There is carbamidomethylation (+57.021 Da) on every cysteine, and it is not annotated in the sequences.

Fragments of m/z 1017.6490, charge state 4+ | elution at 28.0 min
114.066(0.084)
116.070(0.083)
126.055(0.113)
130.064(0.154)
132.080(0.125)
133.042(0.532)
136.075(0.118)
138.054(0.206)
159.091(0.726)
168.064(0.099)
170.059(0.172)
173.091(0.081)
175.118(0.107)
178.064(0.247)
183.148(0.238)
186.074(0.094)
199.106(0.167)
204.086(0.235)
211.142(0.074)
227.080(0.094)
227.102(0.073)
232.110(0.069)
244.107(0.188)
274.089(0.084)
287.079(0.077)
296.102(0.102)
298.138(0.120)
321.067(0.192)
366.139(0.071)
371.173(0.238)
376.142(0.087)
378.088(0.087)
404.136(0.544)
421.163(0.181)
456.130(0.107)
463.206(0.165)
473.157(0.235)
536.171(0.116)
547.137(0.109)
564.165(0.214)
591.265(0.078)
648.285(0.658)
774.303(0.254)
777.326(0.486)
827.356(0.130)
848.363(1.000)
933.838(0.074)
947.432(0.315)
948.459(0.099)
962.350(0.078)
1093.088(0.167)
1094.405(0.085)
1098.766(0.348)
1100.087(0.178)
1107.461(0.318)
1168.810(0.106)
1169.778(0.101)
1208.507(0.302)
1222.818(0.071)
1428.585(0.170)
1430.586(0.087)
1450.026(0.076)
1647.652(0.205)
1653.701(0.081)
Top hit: WGCCPIPEAVCCSDHQHCCPQGYTCVAEGQCQR
Assignment confidence: 90%
Chemical formula: C162H243N53O55S8 | Error: +1.4 ppm | Protein's organism: Homo sapiens | Precursor neutral mass: 4066.567 Da | Order not shown by the fragments: W1-G2, P5-I6, P7-C19, P20-Q21, G22-Y23, C31-Q32
Fragment assignments: 848.363 = y7; 159.091 = immonium W; 648.285 = y5; 404.136 = b3; 133.042 = immonium C(cam); 777.326 = y6; 1098.766 = y27^3; 1107.461 = y9; 947.432 = y8; 1208.507 = y10; 774.303 = b6; 183.148 = int(PI-CO); 371.173 = int(CPI); 564.165 = b4; 321.067 = int(CC); 244.107 = b2; 1428.585 = y12; 199.106 = int(PE-CO); 463.206 = y3; 827.356 = y14^2; 298.138 = int(PEA); 136.075 = immonium Y; 536.171 = a4; 175.118 = y1; 1168.810 = y29^3; 376.142 = a3; 378.088 = int(GCC); 1653.701 = y14; 591.265 = y4; 211.142 = int(PI); 227.102 = int(PE)

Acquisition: The sample was taken from Homo sapiens. Sample conditions: material: urine; clinical group: healthy; extract: endogenous peptide fraction (ultrafiltrate); fraction: fraction 7-9; method: LC-MS/MS, Q Exactive. Fragmentation type: HCD.